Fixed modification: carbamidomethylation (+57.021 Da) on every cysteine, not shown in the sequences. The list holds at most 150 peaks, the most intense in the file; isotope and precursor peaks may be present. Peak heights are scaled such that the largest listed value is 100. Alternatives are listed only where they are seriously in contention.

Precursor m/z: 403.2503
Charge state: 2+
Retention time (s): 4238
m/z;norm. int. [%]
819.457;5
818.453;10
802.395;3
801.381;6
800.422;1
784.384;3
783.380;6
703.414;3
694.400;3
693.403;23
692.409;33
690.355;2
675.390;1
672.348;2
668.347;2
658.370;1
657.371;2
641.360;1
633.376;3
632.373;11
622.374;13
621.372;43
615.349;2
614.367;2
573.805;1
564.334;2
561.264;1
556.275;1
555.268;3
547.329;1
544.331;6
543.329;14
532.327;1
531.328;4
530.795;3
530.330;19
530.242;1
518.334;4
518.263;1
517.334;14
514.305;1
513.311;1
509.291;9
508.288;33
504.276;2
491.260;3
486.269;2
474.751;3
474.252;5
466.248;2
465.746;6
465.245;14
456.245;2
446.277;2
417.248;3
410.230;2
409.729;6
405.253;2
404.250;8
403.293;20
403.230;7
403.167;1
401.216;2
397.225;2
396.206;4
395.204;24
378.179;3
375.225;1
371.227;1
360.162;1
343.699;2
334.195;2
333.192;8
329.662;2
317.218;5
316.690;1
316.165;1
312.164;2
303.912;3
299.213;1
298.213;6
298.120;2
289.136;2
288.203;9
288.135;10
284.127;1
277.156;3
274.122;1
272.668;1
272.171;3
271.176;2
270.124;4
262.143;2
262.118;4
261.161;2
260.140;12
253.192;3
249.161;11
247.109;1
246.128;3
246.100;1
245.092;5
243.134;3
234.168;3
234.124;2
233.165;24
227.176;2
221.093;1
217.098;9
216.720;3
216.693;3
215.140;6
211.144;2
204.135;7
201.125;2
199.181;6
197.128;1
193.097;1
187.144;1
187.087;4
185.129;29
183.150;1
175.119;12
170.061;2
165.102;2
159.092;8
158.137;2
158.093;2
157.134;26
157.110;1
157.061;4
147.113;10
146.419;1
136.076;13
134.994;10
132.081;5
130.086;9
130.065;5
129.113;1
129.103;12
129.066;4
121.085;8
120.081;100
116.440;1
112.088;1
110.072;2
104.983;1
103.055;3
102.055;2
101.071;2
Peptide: LAILGYR - 50%; IAILGYR - 50%
The I/L forms fit the peaks equally well.
Neutral mass: 804.486 Da
Ions assigned (best match): 112.088 [imm(R-NH3)] | 129.113 [imm(R)] | 136.076 [imm(Y)] | 157.110 [y1-H2O+] | 157.134 [a2+] | 158.093 [y1-NH3+] | 158.137 [a2+ 13C] | 175.119 [y1+] | 185.129 [b2+] | 298.213 [b3+] | 378.179 [y3-NH3+] | 395.204 [y3+] | 396.206 [y3+ 13C] | 491.260 [y4-NH3+] | 508.288 [y4+] | 509.291 [y4+ 13C] | 621.372 [y5+] | 622.374 [y5+ 13C] | 692.409 [y6+]
Likely co-fragmented peptide: FIEWTRLDK [z=3] - 147.113 [y1+] | 261.161 [b2+] | 375.225 [y3+] | 531.328 [y4+] | 632.373 [y5+] | 818.453 [y6+]

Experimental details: Sample source (organism): Mus musculus. Sample conditions: genotype: wild type; health: healthy. Digestion was done with trypsin. Note that the data were acquired on Q Exactive HF-X with HCD fragmentation.